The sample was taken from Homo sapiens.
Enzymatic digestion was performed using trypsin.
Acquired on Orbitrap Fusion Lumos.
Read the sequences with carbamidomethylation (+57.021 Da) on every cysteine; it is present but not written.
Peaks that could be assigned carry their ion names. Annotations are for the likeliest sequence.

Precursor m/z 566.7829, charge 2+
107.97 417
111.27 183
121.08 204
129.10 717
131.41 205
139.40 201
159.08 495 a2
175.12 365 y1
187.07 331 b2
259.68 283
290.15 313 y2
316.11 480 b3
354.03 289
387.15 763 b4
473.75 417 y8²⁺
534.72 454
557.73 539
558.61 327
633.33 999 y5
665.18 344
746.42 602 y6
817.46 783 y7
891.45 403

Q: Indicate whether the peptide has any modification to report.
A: No.

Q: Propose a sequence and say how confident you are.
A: DAEALTKNDR (high)

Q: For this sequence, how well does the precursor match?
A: That is an error of -0.7 ppm, since the calculated m/z is 566.7833.

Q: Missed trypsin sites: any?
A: 1 found, after K7.

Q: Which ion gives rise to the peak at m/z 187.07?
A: m/z 187.07 is b2: the first 2 residues (DA), charge 1+.